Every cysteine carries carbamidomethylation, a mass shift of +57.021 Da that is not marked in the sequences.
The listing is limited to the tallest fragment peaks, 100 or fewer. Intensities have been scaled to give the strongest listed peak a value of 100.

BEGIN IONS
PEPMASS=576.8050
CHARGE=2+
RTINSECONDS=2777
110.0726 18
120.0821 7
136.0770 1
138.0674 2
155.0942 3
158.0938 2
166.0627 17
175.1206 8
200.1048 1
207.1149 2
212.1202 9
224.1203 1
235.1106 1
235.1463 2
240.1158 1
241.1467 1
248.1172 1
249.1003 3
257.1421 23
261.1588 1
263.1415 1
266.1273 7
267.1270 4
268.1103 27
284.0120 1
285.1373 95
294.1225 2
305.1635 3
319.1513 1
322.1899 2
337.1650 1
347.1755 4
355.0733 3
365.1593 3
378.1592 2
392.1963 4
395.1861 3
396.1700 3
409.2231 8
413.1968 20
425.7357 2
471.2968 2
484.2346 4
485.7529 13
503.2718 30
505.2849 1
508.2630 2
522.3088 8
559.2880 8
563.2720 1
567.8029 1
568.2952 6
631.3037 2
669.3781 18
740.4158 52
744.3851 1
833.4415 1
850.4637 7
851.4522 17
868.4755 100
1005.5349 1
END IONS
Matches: {"FHQAFISFR": "very strong"}
Modifications: none
Elemental formula: C56H77N15O12
Calculated mass: 1151.5876 Da
Error: +6.8 ppm
Backbone bonds with an ion: 8 of 8
Source protein: ATP-dependent RNA helicase SUPV3L1, mitochondrial (SUPV3L1, Q8IYB8)
Residues whose order the peaks leave open: none
Peak labels: y1 at 175.1206, y2 at 322.1899, y3 at 409.2231, y4 at 522.3088, y5 at 669.3781, y6 at 740.4158, y7 at 868.4755, y8 at 1005.5349, y8++ at 503.2718, b2 at 285.1373, b3 at 413.1968, b4 at 484.2346, b5 at 631.3037, b6 at 744.3851, y1-NH3 at 158.0938, y2-NH3 at 305.1635, y3-NH3 at 392.1963, y4-NH3 at 505.2849, y7-H2O at 850.4637, y7-NH3 at 851.4522, y7-H2O++ at 425.7357, b2-H2O at 267.1270, b3-H2O at 395.1861, b3-NH3 at 396.1700, a2 at 257.1421, prec-H2O++ at 567.8029, prec-NH3++ at 568.2952, int QA at 200.1048, int SF-CO at 207.1149, int SF at 235.1106, int HQ at 266.1273, int HQA at 337.1650, int QAF at 347.1755, imm. H at 110.0726, imm. F at 120.0821

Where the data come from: The origin of the sample is Homo sapiens. Dissociation method: HCD.